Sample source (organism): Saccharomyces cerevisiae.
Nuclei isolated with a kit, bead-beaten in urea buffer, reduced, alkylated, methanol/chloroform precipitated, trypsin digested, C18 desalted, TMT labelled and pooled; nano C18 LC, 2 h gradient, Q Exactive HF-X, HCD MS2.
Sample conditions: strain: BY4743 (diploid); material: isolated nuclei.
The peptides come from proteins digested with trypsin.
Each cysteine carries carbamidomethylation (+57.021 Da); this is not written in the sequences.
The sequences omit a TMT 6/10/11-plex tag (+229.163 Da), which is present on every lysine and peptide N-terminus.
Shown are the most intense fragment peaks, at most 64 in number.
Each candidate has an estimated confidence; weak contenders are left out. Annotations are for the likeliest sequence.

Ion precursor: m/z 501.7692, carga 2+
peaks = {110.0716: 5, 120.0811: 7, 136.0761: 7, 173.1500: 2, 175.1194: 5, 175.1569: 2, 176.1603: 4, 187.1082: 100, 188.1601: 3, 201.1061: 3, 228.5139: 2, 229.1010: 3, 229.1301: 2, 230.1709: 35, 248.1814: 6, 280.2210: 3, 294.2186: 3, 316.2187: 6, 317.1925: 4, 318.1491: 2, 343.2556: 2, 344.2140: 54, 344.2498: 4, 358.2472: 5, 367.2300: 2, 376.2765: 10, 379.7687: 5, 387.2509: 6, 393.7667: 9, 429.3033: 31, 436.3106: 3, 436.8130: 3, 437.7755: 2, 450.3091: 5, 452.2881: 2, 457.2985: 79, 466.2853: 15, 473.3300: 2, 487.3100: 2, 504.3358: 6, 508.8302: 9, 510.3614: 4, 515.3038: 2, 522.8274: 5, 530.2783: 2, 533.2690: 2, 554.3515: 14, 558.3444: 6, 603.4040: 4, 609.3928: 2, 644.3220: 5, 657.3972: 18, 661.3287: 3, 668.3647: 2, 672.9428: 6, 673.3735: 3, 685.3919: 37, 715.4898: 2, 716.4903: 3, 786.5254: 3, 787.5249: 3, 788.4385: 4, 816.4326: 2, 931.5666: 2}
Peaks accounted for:
187.1082 → y2
318.1491 → y3
344.2140 → b1
457.2985 → b2
554.3515 → b3
685.3919 → b4
816.4326 → b5
668.3647 → b4-NH3
316.2187 → a1
429.3033 → a2
657.3972 → a4
788.4385 → a5
201.1061 → internal-PM-CO
229.1010 → internal-PM
230.1709 → tag ion
Ranking:
- NIPMMPA, 0.90
PTMs: only the fixed ones | Error: -0.3 ppm | Cleavage: one end was not made by the enzyme | Residues the ladder does not order: P6-A7